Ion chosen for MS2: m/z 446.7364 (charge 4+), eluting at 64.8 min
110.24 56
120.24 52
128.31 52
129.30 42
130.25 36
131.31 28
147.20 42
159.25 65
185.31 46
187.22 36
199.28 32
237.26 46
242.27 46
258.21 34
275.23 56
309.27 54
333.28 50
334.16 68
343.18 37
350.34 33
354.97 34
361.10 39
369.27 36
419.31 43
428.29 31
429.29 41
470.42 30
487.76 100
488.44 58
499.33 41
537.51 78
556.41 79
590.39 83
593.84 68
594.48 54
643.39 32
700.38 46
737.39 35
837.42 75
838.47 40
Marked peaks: 147.20 = y1 | 333.28 = y2 | 643.39 = y4 | 700.38 = y5 | 837.42 = y6 | 487.76 = y7^2 | 537.51 = y8^2 | 593.84 = y9^2 | 242.27 = b2 | 428.29 = b4 | 499.33 = b5 | 110.24 = Imm-H | 120.24 = Imm-F | 159.25 = Imm-W | 838.47 = y6 M+1
Top hit: LQADAVIVHHGYFWK
Match probability: 99%
Mods: none
Calculated monoisotopic mass: 1782.9206 Da
Explained intensity: 42%
Bond coverage: 11 of 14
Stretches of unproven order: L1-Q2, A3-D4, Y12-F13

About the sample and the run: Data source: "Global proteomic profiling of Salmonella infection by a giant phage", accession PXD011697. Experimental condition: organism: Salmonella enterica serovar Typhimurium; material: cells; medium: M9CA medium with glucose. Digestion was done with trypsin. Acquisition was done on Orbitrap Fusion Lumos. Fragments were measured at unit resolution, so match them within 0.5 m/z.